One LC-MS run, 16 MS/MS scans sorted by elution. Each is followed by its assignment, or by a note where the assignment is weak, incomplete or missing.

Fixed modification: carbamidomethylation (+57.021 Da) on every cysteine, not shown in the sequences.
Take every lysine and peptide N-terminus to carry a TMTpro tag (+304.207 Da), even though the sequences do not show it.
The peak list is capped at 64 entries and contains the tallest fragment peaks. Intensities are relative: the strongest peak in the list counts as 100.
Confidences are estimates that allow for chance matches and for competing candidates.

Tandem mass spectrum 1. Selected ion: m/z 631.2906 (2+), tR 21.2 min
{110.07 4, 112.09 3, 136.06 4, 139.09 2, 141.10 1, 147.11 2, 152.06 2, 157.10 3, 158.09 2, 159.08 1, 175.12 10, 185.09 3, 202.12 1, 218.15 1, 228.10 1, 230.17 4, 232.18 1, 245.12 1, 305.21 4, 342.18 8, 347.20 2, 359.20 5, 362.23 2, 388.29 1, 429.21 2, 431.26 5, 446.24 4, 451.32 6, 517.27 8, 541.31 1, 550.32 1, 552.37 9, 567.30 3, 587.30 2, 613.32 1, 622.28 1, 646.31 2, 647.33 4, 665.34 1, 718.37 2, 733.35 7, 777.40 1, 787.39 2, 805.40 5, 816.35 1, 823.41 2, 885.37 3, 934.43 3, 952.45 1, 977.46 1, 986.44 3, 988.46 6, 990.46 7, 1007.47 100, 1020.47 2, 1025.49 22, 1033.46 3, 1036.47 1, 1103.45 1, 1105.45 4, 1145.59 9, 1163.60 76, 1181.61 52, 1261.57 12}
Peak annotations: immonium R-NH3 112.09, y1-NH3 158.09, y1 175.12, y2-NH3 245.12, whole tag 305.21, y3-NH3 342.18, y3 359.20, b1 362.23, y4-NH3 429.21, b2-H3PO4 431.26, y4 446.24, y5 517.27, p-H2O++ 622.28, y6 646.31, b4-H3PO4 647.33, b5-H3PO4 718.37, y7 733.35, b6-H3PO4 805.40, b5 816.35, b6-H2O 885.37, p 1261.57
ID: GS(ph)SEASPSR, 0.99

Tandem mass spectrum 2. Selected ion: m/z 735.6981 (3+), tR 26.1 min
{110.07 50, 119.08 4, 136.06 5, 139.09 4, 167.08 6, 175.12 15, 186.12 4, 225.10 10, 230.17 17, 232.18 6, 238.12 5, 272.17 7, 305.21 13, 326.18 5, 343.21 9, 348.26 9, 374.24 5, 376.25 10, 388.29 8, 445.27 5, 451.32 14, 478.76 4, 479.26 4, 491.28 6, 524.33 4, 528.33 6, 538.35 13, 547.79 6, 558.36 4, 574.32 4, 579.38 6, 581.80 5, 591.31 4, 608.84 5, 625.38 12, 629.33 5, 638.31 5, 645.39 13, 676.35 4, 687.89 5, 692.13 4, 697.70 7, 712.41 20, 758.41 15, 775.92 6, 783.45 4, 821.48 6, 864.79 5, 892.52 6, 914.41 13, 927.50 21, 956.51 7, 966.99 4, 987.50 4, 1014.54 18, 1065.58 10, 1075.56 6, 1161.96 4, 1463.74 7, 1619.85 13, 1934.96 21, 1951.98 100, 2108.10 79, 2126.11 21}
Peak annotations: immonium H 110.07, whole tag 305.21, a1 348.26, b1 376.25, b2-H3PO4 445.27, y1 451.32, b7-H3PO4++ 478.76, b7-H3PO4++ M+1 479.26, y2 538.35, b3-H3PO4 558.36, y3 625.38, b4-H3PO4 645.39, y4 712.41, y6 927.50, b7-H3PO4 956.51, y7 1014.54
ID: AS(ph)LSHSSHSSQSSSK, 0.65; ASLS(ph)HSSHSSQSSSK, 0.25; ASLSHS(ph)SHSSQSSSK, 0.05
The peaks do not settle the modification site.

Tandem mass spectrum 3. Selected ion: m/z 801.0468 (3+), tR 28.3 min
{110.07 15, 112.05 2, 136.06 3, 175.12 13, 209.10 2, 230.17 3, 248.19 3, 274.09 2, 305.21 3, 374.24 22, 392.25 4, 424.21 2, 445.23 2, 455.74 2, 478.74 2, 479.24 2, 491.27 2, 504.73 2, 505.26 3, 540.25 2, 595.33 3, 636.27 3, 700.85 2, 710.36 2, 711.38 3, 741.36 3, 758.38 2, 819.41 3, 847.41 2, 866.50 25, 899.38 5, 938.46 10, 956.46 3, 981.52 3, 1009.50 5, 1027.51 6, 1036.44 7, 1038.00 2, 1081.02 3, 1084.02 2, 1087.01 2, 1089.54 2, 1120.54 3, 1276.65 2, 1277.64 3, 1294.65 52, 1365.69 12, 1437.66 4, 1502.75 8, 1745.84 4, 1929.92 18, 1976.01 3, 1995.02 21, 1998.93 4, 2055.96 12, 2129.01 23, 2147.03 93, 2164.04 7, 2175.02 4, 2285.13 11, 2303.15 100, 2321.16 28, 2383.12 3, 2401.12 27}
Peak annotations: immonium H 110.07, y1 175.12, whole tag 305.21, b1 392.25, y6++ 491.27, b8-H3PO4++ 505.26, y5 866.50, b6 899.38, b7-H3PO4 938.46, y16-H3PO4++ 956.46, y6 981.52, b8-H3PO4 1009.50, b7 1036.44, y9-H2O 1276.65, y9-NH3 1277.64, y9 1294.65, y10 1365.69, b12-H3PO4 1437.66, y11 1502.75, y14 1745.84, p 2401.12
ID: SPS(ph)GGEHAPSEDSGKDR, 0.65; S(ph)PSGGEHAPSEDSGKDR, 0.30
The peaks do not settle the modification site.

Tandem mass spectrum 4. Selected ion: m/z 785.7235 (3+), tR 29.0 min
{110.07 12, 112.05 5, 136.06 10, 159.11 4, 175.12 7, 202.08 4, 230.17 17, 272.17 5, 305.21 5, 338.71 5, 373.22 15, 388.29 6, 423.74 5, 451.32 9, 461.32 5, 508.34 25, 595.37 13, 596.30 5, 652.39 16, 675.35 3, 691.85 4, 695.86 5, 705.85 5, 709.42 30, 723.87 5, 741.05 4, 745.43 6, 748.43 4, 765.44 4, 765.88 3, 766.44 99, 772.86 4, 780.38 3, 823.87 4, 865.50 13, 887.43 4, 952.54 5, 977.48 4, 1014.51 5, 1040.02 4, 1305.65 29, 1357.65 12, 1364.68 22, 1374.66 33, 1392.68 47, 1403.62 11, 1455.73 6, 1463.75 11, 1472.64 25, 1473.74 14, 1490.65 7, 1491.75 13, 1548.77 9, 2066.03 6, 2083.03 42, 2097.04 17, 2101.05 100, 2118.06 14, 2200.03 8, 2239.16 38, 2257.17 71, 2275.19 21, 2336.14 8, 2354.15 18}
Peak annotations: int NS 202.08, whole tag 305.21, b3++ 338.71, b4-H3PO4++ 373.22, b5-H3PO4++ 423.74, y1 451.32, b1 461.32, y2 508.34, y3 595.37, b10-H3PO4++ 596.30, y4 652.39, y5 709.42, b4-H3PO4 745.43, y6-H2O 748.43, y6 766.44, b14++ 823.87, y7 865.50, y8 952.54, b11-H3PO4 1305.65, b12-H3PO4 1392.68, b11 1403.62, b12-H2O 1472.64, b12 1490.65, b13-H3PO4 1491.75, b14-H3PO4 1548.77
ID: RTNS(ph)TGGSSGNSVGGGSGK, 0.95

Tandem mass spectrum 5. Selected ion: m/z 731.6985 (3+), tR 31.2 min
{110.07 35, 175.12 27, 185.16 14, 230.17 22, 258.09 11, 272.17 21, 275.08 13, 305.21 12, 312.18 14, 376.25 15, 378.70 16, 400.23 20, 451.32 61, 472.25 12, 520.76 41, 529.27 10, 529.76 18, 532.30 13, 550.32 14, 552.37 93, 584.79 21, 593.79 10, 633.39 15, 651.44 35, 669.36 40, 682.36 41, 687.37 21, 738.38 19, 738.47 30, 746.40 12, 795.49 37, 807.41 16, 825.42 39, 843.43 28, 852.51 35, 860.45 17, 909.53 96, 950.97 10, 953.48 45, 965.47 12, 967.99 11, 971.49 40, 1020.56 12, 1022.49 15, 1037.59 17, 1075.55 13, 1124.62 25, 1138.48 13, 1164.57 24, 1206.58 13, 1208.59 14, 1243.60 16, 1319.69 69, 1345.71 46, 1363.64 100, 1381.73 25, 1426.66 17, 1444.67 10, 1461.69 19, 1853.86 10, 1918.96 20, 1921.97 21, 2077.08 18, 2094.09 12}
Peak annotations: immonium H 110.07, whole tag 305.21, b1 376.25, b5-H3PO4++ 378.70, y1 451.32, b8-H3PO4++ 529.76, b3-H2O 532.30, b3 550.32, y2 552.37, b9-H3PO4++ 593.79, y3 651.44, b4-H2O 669.36, b4 687.37, y4 738.47, y5 795.49, b6-H3PO4 843.43, y6 852.51, y7 909.53, b7-H3PO4 971.49, y8-NH3 1020.56, y8 1037.59, y9 1124.62, b8-H2O 1138.48, b10-H3PO4 1243.60, b13-H3PO4 1444.67
ID: ASSHS(ph)SQSQGGGSVTK, 0.95

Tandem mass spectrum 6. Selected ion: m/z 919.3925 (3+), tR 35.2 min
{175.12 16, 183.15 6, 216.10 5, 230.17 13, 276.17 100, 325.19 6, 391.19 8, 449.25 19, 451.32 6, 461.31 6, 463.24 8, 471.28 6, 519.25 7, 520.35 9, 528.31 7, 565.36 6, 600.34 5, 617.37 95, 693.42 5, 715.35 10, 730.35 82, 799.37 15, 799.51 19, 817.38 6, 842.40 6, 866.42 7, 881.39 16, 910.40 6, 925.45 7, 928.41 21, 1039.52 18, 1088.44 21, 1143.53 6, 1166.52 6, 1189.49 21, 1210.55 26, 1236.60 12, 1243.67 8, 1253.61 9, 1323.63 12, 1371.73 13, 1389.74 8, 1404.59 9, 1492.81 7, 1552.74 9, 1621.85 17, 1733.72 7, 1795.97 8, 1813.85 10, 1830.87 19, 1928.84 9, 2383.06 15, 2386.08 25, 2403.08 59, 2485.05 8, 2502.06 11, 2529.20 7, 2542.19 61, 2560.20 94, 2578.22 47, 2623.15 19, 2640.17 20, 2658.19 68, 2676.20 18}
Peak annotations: y1 175.12, int SQ 216.10, y2 276.17, y3 391.19, b1 461.31, b5++ 463.24, b6-H3PO4++ 471.28, y4 519.25, a2 520.35, b3-H3PO4 617.37, b3 715.35, y6 730.35, y7-H3PO4 799.37, y8-H3PO4 928.41, b6 1039.52, y9-H3PO4 1088.44, y10-H3PO4 1189.49, b8-H2O 1236.60, b9-H3PO4 1243.67, b9-H2O 1323.63, b10-H3PO4 1371.73, y12-H3PO4 1404.59, b11-H2O 1552.74, y15-H3PO4 1733.72, b14-H3PO4 1928.84
ID: RSS(ph)PINSQSQTCES(ph)PNQDTR, 0.80; RS(ph)SPINSQSQTCES(ph)PNQDTR, 0.20
The peaks do not settle the modification site.

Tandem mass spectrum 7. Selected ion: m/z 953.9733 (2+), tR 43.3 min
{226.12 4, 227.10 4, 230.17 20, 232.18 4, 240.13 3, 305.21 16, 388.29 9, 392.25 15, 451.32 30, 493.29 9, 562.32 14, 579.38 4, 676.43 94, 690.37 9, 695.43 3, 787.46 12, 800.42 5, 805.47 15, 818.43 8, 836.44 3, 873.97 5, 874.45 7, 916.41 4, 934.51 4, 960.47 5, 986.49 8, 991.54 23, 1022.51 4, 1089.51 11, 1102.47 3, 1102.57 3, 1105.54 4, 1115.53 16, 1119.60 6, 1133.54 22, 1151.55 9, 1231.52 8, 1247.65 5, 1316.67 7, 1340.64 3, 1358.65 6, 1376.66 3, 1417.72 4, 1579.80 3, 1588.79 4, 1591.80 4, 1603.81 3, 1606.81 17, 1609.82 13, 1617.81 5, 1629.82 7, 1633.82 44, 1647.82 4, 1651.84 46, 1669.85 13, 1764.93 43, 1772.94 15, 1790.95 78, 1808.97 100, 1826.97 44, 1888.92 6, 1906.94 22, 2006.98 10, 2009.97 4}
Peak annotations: whole tag 305.21, b1 392.25, y1 451.32, b2 493.29, b3-H3PO4 562.32, y2 579.38, y3 676.43, b4-H3PO4 690.37, y4-H2O 787.46, y4 805.47, b5-H3PO4 818.43, b5 916.41, y5 934.51, y6 991.54, b7 1102.47, y7-NH3 1102.57, y7 1119.60, b8-H3PO4 1133.54, b8 1231.52, y8 1247.65, y9-H3PO4 1316.67, b10-H3PO4 1358.65, y10-H3PO4 1417.72, p 1906.94
ID: STS(ph)QQGEEPQK, 0.99

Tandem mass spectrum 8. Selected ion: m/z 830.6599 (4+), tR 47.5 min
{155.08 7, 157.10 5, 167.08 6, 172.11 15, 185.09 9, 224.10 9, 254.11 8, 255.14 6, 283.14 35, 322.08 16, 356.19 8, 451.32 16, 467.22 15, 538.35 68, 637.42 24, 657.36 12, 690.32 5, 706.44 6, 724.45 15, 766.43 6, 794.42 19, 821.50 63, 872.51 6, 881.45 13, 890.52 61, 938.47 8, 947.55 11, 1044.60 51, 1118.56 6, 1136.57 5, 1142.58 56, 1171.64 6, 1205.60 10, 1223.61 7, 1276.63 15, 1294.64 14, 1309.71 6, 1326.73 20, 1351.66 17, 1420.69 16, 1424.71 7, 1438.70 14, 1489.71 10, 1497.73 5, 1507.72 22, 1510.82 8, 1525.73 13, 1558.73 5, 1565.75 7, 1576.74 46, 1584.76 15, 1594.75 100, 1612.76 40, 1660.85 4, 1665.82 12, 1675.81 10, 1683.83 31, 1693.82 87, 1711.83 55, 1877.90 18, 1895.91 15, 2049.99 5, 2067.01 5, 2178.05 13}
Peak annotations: int GP 155.08, int PS-CO 157.10, int PS-H2O 167.08, int PS 185.09, int PGQ 283.14, int PGS(ph) 322.08, y1 451.32, int PSPGQ 467.22, y2 538.35, y3 637.42, b4 657.36, y4-H2O 706.44, y4 724.45, a5 766.43, b5 794.42, y5 821.50, b6 881.45, y6-H3PO4 890.52, b7 938.47, y7-H3PO4 947.55, y8-H3PO4 1044.60, b9-H2O 1118.56, b9 1136.57, y8 1142.58, b10-H2O 1205.60, b10 1223.61, b11-H2O 1276.63, b11 1294.64, y11-H3PO4 1326.73, b12 1351.66, b13-H2O 1420.69, y11 1424.71, b13 1438.70, a14 1497.73, b14-H2O 1507.72, y13-H3PO4 1510.82, b14 1525.73, a15 1584.76, b15-H2O 1594.75, b15 1612.76, a16 1683.83, b16-H2O 1693.82, b16 1711.83, b18-H2O 1877.90, b18 1895.91, b20 2049.99, b21 2178.05
ID: GSHAHSGPTSAGSSSVPSPGQPGS(ph)PSVSK, 0.99

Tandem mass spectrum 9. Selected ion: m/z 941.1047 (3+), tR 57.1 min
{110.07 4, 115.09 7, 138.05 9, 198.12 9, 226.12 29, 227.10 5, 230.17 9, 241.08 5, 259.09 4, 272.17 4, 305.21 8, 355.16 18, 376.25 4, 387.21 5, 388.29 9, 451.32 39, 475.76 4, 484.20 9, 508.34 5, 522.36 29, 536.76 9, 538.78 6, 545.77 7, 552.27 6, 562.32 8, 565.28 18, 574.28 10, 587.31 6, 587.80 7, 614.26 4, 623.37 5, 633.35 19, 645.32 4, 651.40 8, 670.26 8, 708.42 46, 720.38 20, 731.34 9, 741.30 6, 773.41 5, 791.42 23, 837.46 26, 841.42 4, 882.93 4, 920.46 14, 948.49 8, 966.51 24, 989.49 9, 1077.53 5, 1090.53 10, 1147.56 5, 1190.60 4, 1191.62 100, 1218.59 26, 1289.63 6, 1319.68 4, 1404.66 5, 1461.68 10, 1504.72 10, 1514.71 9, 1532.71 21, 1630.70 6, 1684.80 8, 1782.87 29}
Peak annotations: int PQ-CO 198.12, int PQ 226.12, int EE-H2O 241.08, int EE 259.09, whole tag 305.21, int PQE 355.16, b1 376.25, y1 451.32, int PQEE 484.20, y2 522.36, y7-H2O++ 538.78, b3 562.32, y8-H2O++ 587.31, y8-NH3++ 587.80, b4 633.35, y3 651.40, int PQEEGE 670.26, y4 708.42, b5 720.38, b6-H2O 773.41, b6 791.42, y5 837.46, b7 920.46, y6-H2O 948.49, y6 966.51, b8-H3PO4 989.49, y7-NH3 1077.53, b9-H3PO4 1090.53, b10-H3PO4 1147.56, y8 1191.62, b11-H3PO4 1218.59, b12-H3PO4 1289.63, y10 1319.68, b13-H3PO4 1404.66, b14-H3PO4 1461.68, b15-H3PO4 1532.71, b15 1630.70
ID: AGEASAES(ph)TGAADGAPQEEGEAK, 0.85; AGEASAEST(ph)GAADGAPQEEGEAK, 0.15
The peaks do not settle the modification site.

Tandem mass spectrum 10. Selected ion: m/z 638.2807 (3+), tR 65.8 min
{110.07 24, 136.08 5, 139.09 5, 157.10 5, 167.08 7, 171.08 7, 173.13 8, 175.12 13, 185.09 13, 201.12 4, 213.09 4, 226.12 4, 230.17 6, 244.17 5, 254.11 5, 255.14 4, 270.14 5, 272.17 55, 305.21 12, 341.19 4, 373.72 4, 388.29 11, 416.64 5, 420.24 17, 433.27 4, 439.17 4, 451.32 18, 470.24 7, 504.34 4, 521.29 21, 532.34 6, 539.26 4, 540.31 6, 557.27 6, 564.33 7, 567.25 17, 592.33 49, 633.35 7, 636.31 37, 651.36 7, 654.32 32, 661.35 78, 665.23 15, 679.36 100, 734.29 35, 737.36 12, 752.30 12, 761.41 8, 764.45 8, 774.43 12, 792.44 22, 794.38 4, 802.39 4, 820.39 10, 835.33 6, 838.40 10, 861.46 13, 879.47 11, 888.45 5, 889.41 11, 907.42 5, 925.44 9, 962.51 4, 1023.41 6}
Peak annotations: int PS-CO 157.10, int PS-H2O 167.08, int SL-CO 173.13, y1 175.12, int PS 185.09, int SL 201.12, y2-NH3 255.14, y2 272.17, whole tag 305.21, y3-H3PO4 341.19, b1 420.24, y3 439.17, y4-H3PO4 470.24, b2 521.29, y5-H3PO4 557.27, a3 564.33, b3 592.33, a4 651.36, y6-H3PO4 654.32, b4-H2O 661.35, b4 679.36, y6-H2O 734.29, y6 752.30, a5 764.45, b5-H2O 774.43, b5 792.44, y7-H3PO4 835.33, b6-H2O 861.46, b6 879.47, b7-H2O 962.51, y9-H3PO4 1023.41
ID: DTASLSTT(ph)PSES(ph)PR, 0.98

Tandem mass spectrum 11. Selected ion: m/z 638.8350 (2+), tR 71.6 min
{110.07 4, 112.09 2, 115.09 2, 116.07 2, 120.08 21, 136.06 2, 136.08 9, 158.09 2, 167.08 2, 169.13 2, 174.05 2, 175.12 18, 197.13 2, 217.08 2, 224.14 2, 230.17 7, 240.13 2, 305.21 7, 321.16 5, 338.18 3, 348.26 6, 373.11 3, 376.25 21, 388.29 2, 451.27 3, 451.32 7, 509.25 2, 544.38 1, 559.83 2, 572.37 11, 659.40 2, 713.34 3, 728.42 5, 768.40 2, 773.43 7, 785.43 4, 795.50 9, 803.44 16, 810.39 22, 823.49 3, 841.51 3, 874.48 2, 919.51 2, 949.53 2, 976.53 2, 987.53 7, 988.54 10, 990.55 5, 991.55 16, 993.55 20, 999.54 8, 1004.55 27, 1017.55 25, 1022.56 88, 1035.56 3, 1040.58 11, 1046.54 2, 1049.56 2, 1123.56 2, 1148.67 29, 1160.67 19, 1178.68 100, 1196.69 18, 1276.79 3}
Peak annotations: immonium R-NH3 112.09, immonium Y 136.08, y1-NH3 158.09, y1 175.12, whole tag 305.21, y2-NH3 321.16, y2 338.18, a1 348.26, b1 376.25, y3 451.27, a3 544.38, b3 572.37, b4 659.40, b5-H3PO4 728.42, y7-H3PO4 803.44, b6-H3PO4 841.51
ID: APVSS(ph)LYR, 0.95

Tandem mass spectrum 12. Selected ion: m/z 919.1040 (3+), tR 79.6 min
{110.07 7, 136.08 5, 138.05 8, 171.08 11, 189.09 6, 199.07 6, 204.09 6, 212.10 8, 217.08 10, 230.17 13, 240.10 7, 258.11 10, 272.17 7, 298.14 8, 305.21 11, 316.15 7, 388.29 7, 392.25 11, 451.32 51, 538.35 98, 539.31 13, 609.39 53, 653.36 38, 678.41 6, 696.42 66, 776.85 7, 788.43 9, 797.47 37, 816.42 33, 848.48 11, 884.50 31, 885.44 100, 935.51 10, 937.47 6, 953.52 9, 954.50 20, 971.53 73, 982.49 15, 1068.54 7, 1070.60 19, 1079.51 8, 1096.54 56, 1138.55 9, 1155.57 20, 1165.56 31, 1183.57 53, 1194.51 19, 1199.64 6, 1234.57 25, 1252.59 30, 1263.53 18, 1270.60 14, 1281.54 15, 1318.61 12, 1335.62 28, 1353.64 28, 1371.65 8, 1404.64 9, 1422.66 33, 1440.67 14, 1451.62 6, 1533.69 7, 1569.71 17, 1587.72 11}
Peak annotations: immonium Y 136.08, int ST-H2O 171.08, int ST 189.09, int SE-H2O 199.07, int PN 212.10, int SE 217.08, whole tag 305.21, int SEV 316.15, b1 392.25, y1 451.32, y2 538.35, b2 539.31, y3 609.39, b3 653.36, y4-H2O 678.41, y4 696.42, a4 788.43, y5 797.47, b4 816.42, y6 884.50, b5-H3PO4 885.44, y7-H2O 953.52, y7-NH3 954.50, y7 971.53, b6-H3PO4 982.49, y8 1070.60, b7-H3PO4 1096.54, b8-H3PO4 1183.57, b7 1194.51, y9 1199.64, b8-H2O 1263.53, b9-H3PO4 1270.60, b8 1281.54, b10-H3PO4 1371.65, b10-H2O 1451.62, b12-H3PO4 1587.72
ID: SFNYS(ph)PNSSTSEVSSTSASK, 0.99

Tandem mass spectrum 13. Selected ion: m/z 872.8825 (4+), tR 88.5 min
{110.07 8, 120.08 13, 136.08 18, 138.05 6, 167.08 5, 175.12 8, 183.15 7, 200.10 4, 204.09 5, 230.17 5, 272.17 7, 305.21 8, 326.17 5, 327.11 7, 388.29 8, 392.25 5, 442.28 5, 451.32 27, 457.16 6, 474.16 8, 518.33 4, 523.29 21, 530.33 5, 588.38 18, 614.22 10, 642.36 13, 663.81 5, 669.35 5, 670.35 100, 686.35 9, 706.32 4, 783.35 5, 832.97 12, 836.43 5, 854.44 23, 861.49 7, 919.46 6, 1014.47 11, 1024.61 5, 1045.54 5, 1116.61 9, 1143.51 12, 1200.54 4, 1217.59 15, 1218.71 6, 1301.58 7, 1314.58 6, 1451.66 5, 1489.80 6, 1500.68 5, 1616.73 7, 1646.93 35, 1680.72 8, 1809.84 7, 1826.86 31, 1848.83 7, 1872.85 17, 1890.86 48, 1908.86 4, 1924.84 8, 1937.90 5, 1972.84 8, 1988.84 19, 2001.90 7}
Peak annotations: immonium H 110.07, immonium F 120.08, int AQ 200.10, whole tag 305.21, int PLD 326.17, b1 392.25, y1 451.32, int PSCE 474.16, b2 523.29, y2 588.38, a3 642.36, b3 670.35, y11-H3PO4++ 783.35, b5-H2O 836.43, b5 854.44, y4 861.49, b6 1014.47, y6-H3PO4 1045.54, b7 1143.51, b8 1200.54, y8-H3PO4 1217.59, b9 1301.58, y10-H3PO4 1451.66, b11 1500.68, y12-H3PO4 1680.72, y14-H3PO4 1890.86, y14-CH4SO 1924.84, y14 1988.84
ID: SMFPSCEGTAQPLDNSM(ox)GDS(ph)DCLHK, 0.90; SMFPSCEGTAQPLDNS(ph)M(ox)GDSDCLHK, 0.05
The peaks do not settle the modification site.

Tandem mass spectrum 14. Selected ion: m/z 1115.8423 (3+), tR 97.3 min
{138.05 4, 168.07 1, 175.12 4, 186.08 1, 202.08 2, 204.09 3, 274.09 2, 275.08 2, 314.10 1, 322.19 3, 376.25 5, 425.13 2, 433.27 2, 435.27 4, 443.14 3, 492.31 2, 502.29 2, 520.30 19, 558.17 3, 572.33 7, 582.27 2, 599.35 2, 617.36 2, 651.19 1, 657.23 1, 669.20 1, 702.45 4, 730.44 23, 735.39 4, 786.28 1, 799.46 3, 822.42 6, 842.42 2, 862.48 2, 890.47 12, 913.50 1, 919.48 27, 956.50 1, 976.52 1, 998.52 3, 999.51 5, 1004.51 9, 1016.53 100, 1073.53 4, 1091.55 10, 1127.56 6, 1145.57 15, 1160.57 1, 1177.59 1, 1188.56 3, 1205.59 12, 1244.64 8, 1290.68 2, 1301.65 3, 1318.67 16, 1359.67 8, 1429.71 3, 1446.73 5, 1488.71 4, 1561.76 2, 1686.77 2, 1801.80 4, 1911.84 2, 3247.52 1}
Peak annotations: y1 175.12, int NS 202.08, int CN 275.08, y2 322.19, b1 376.25, b2 433.27, y3 435.27, a3 492.31, b3-H2O 502.29, b3 520.30, y4 572.33, int PPSYH 582.27, b4-H2O 599.35, b4 617.36, a5 702.45, b5 730.44, y5 735.39, y6 822.42, a6 862.48, b6 890.47, y7 919.48, a7 976.52, y8-H2O 998.52, y8-NH3 999.51, b7 1004.51, y8 1016.53, b8-H2O 1073.53, b8 1091.55, y9-H2O 1127.56, y9 1145.57, a9 1177.59, b9-NH3 1188.56, b9 1205.59, y10 1244.64, a10 1290.68, b10-NH3 1301.65, b10 1318.67, y11 1359.67, b11-NH3 1429.71, b11 1446.73, y12 1488.71, b12 1561.76, y14-H3PO4 1686.77, y15-H3PO4 1801.80
ID: AGSPLCNSNLQDS(ph)EEDVEPPSYHLFR, 0.99

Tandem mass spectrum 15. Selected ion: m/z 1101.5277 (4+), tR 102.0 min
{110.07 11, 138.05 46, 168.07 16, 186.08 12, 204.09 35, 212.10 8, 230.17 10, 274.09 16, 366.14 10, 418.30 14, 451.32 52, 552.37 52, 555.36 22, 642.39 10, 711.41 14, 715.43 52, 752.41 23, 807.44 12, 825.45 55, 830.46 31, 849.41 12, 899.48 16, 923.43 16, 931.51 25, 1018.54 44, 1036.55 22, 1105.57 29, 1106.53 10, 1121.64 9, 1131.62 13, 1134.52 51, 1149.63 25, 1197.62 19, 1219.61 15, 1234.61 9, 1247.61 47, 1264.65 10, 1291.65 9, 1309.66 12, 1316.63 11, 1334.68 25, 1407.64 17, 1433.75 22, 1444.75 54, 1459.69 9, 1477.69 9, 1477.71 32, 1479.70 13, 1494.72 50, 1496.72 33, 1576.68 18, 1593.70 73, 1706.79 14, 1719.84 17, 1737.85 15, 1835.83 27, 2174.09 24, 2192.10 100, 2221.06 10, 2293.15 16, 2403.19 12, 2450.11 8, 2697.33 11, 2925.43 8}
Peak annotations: immonium H 110.07, int NP 212.10, b1 418.30, y1 451.32, y2 552.37, b2 555.36, b3 642.39, b4-H3PO4 711.41, y3 715.43, b5-H3PO4 825.45, y4 830.46, b5 923.43, y5 931.51, y6 1018.54, b7-H3PO4 1036.55, y7 1105.57, a7 1106.53, b7 1134.52, b8-H3PO4 1149.63, a8 1219.61, y8 1234.61, b8 1247.61, b9-H3PO4 1309.66, b9 1407.64, y10 1444.75, b11-NH3 1576.68, b11 1593.70, b12 1706.79, b13-H3PO4 1737.85, b13 1835.83, y17-H2O 2174.09, y17 2192.10, y18 2293.15, y19-H2O 2403.19, y21 2697.33, y23 2925.43
ID: LHSS(ph)NPNLCADIEFQTPPSHLTDPLESSTDYTK, 0.90; LHS(ph)SNPNLCADIEFQTPPSHLTDPLESSTDYTK, 0.10
The peaks do not settle the modification site.

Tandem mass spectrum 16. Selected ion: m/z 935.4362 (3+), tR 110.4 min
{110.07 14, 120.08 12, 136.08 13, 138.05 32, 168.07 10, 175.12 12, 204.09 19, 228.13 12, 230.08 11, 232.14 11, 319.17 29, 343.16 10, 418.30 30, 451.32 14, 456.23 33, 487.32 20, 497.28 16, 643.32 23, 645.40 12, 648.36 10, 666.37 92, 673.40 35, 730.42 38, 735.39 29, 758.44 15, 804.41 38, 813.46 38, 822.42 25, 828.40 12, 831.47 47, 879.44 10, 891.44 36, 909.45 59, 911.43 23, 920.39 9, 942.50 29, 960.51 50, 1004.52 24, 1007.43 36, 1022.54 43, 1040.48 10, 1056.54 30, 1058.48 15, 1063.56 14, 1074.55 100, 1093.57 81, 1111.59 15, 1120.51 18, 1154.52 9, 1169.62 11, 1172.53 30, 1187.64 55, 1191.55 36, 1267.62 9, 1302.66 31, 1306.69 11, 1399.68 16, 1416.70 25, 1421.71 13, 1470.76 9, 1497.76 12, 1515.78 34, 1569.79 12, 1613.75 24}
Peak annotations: immonium H 110.07, y1 175.12, int NL 228.13, int DN 230.08, y2 232.14, y3 319.17, int NLD 343.16, b1 418.30, y4 456.23, b2-H3PO4 487.32, y6-H2O 648.36, y6 666.37, b3-H3PO4 673.40, b4-H3PO4 730.42, y7-H3PO4 735.39, y8-H3PO4 822.42, b4 828.40, b5-H3PO4 831.47, y9-H3PO4 909.45, b5-H2O 911.43, y8 920.39, b6-H3PO4 960.51, y9 1007.43, y10-H3PO4 1022.54, b6-H2O 1040.48, b6 1058.48, b7-H3PO4 1074.55, y11-H3PO4 1093.57, y10 1120.51, b7-H2O 1154.52, b7 1172.53, b8-H3PO4 1187.64, y11 1191.55, b9-H3PO4 1302.66, y13-H3PO4 1306.69, b10-H3PO4 1416.70, y14-H3PO4 1421.71, b11-H3PO4 1515.78, b11 1613.75
ID: LS(ph)WGTENLDNVALSSS(ph)PIHSGR, 0.98

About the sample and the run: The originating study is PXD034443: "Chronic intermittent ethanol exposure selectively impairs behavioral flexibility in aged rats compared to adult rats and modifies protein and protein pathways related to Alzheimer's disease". The sample under study is from Rattus norvegicus. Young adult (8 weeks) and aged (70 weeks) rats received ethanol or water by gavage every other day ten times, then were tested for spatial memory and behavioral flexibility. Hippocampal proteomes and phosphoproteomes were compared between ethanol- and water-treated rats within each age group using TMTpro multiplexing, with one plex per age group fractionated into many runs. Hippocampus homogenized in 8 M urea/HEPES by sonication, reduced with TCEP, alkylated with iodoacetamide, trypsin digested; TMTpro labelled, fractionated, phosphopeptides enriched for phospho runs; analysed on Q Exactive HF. Recorded for this sample: material: hippocampus; time: young adult (8 weeks old at start); extract: phosphopeptide enrichment; tmt mix: ethanol gavage and water gavage rats; fraction: 3. Protein cleavage by trypsin. The spectra were recorded on Q Exactive HF.